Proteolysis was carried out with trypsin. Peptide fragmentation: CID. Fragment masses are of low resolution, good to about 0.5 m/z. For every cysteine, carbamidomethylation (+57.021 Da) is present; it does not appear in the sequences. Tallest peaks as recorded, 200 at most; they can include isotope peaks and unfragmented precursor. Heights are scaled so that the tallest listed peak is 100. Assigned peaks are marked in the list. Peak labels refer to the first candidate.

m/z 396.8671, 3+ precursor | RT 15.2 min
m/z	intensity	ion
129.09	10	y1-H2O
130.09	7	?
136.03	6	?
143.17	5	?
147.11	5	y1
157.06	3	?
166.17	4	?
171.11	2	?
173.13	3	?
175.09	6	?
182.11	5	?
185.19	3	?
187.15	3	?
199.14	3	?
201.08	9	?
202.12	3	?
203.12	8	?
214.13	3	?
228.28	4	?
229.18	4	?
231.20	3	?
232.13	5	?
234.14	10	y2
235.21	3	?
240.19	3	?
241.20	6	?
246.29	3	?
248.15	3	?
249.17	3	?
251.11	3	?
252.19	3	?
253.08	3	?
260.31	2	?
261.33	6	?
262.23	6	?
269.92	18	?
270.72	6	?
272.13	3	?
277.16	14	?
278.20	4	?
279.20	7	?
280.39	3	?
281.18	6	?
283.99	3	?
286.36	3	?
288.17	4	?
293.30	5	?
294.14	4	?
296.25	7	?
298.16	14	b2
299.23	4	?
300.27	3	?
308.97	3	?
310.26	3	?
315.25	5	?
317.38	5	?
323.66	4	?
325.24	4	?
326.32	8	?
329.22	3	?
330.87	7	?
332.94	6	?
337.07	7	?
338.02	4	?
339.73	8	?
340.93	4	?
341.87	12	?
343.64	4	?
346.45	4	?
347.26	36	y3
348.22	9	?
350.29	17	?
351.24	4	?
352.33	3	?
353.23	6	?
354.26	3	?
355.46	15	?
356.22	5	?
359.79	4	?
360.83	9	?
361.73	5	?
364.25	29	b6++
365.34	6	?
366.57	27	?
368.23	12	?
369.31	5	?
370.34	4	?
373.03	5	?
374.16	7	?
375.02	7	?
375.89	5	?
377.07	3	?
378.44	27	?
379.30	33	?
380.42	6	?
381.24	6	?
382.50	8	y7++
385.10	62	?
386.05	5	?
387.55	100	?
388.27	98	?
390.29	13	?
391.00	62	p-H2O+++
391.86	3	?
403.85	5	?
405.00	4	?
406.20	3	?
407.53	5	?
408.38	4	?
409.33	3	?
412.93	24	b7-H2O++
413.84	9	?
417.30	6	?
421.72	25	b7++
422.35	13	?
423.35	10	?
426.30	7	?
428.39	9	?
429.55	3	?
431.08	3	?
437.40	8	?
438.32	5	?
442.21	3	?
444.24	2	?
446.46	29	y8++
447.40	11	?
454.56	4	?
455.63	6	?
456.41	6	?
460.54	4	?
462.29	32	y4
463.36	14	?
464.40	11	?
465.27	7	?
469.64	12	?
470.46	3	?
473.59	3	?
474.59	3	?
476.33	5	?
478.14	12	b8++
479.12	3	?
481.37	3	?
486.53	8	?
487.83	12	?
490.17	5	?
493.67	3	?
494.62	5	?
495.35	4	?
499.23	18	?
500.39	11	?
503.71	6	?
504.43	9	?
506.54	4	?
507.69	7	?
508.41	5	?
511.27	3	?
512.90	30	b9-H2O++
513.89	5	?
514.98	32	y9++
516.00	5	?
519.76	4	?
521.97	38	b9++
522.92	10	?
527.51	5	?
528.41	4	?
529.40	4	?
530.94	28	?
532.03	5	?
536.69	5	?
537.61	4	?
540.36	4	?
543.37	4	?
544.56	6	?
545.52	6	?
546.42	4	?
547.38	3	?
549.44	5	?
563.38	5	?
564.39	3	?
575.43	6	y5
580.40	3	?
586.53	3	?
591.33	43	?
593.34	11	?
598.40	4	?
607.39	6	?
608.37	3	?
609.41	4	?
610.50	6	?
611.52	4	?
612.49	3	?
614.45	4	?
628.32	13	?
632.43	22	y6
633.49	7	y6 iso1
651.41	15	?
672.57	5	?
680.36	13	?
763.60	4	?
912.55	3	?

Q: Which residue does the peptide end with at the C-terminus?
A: K, lysine.

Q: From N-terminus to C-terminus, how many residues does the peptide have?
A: 10 amino acid residues.

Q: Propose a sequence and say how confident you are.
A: CHKMGLDLSK - 99%

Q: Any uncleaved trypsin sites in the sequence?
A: Yes, 1: after K3.